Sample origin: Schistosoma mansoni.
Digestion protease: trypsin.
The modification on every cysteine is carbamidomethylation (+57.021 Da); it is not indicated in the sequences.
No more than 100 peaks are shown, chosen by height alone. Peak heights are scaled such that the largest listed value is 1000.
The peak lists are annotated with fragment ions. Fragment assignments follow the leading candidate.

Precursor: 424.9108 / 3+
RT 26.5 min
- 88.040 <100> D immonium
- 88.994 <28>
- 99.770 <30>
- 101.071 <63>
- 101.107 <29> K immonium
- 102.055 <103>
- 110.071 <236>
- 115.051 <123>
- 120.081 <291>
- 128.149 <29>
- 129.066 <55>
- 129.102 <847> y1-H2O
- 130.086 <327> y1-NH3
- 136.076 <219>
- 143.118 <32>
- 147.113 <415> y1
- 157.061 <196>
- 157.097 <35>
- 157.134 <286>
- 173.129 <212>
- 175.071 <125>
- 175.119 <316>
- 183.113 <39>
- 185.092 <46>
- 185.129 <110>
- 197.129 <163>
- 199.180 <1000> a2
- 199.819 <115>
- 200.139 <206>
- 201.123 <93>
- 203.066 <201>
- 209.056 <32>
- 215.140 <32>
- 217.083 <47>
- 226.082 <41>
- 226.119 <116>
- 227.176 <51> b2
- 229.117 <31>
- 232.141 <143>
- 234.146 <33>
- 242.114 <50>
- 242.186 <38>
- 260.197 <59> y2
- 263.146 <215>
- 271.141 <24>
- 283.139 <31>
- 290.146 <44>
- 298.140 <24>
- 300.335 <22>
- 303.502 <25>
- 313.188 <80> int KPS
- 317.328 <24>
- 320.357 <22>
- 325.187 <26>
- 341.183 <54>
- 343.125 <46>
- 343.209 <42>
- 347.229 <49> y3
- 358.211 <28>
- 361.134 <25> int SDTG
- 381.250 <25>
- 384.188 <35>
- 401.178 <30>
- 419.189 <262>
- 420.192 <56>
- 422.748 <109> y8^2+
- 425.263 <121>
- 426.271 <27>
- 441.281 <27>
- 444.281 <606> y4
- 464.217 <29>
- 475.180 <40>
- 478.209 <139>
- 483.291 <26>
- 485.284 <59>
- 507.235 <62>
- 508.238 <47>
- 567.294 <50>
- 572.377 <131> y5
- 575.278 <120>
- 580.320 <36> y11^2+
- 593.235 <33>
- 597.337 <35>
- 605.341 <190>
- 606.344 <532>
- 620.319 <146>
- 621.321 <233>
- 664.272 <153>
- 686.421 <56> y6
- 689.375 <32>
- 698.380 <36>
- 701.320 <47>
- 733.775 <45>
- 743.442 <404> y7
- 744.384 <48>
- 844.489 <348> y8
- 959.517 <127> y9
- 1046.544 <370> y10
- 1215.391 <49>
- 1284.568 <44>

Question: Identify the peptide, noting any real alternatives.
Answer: LISDTGNKPSLK [99%]
Probable co-eluting peptide: KIPSGVNGVEDR [z=3] - y1 175.119, b2 242.186, y2 290.146, y3 419.189, b4 426.271, b5 483.291, y5 575.278